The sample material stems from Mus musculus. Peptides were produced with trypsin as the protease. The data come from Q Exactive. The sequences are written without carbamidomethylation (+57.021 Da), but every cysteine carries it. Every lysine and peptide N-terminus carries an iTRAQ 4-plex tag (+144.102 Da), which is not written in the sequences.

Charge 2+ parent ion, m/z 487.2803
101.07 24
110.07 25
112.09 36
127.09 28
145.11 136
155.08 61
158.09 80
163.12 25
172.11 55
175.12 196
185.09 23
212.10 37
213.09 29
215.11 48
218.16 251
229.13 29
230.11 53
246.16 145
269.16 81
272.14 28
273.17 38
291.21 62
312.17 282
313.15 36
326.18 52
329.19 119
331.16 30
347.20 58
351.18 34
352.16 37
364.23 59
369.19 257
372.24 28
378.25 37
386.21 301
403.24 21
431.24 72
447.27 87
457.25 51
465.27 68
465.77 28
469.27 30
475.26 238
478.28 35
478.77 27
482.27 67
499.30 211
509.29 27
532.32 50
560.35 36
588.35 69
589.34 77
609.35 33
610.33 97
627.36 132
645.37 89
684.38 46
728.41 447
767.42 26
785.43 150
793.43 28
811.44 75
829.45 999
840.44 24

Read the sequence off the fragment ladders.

The precursor has m/z 487.2803 and charge 2+, which gives a neutral mass of 972.546 Da.

y fragments, read from the C-terminus, starting with one water and one proton (19.018):
y1 175.12: +156.10 = R
y3 329.19: +154.07 = maybe G + P; order not shown
y4 386.21: +57.02 = G
y5 499.30: +113.09 = L/I
y6 627.36: +128.06 = Q
y7 728.41: +101.05 = T
MH+ minus the last y ion: 245.14 = T with the terminal +144.10

Reading the b ions from the N-terminus, with a proton (1.007) as the start:
b1 246.16: +245.15 = T with the terminal +144.10
b2 347.20: +101.04 = T
b3 475.26: +128.06 = Q
b4 588.35: +113.09 = L/I
b5 645.37: +57.02 = G
Going from the last b ion to the whole peptide (MH+ minus water): 310.17 = residues left unassigned

The steps fix TTQLG[154.07 Da]R, where a mass stands for residues that they leave open. I and L are not distinguished.

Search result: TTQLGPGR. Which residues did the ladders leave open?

154.07 Da is PG, whose residues add up to 154.074.
Calculated mass 972.547 Da; observed 972.546 Da.

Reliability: 99%
Peak annotations:
101.07,imm Q
112.09,imm R-NH3
127.09,internal GP-CO
145.11,whole tag
155.08,internal GP
158.09,y1-NH3
175.12,y1
212.10,internal GPG
215.11,y2-NH3
218.16,a1
230.11,internal TQ
246.16,b1
312.17,y3-NH3
329.19,y3
347.20,b2
369.19,y4-NH3
386.21,y4
447.27,a3
457.25,b3-H2O
475.26,b3
478.28,p-H2O++
478.77,p-NH3++
482.27,y5-NH3
499.30,y5
560.35,a4
588.35,b4
610.33,y6-NH3
627.36,y6
645.37,b5
728.41,y7